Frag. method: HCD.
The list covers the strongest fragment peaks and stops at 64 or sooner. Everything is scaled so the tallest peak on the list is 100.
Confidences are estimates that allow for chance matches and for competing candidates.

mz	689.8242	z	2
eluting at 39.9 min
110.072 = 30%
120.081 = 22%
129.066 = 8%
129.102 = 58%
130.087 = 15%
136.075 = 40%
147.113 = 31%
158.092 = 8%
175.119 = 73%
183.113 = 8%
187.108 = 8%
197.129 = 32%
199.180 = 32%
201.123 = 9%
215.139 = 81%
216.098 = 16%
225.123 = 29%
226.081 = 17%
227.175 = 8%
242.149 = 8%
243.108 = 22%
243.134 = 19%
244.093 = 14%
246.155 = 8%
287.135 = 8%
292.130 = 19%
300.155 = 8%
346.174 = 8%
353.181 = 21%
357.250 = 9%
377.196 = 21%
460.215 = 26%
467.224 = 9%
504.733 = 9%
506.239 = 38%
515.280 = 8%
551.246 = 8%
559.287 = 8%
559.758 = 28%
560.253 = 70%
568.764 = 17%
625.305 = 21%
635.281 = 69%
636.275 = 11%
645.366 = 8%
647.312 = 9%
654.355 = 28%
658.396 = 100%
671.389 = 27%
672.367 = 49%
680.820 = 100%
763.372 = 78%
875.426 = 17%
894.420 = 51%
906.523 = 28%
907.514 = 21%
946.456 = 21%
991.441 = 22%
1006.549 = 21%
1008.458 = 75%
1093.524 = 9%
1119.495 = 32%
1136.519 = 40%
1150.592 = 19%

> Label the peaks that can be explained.
y1-NH3 158.092
y1 175.119
a2 215.139
b2-H2O 225.123
internal IQ 242.149
internal QN 243.108
b2 243.134
y2 246.155
b3-H2O 353.181
y3 377.196
b4-H2O 467.224
y8 2+ 504.733
y4 506.239
y9-H2O 2+ 559.758
y9-NH3 2+ 560.253
y9 2+ 568.764
y10 2+ 625.305
y5 635.281
precursor-H2O 2+ 680.820
y6 763.372
y7 894.420
y8-NH3 991.441
y8 1008.458
y9-NH3 1119.495
y9 1136.519

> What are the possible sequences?
EIQNMKEEMAR (0.99)

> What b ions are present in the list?
b2.

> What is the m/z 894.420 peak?
The signal at m/z 894.420 corresponds to y7, namely the last 7 residues (MKEEMAR), charge 1+.

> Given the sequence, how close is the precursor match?
Calculation gives m/z 689.8263, hence an error of -3.1 ppm.

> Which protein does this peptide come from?
Vimentin (VIM, P08670), residues 368 to 378.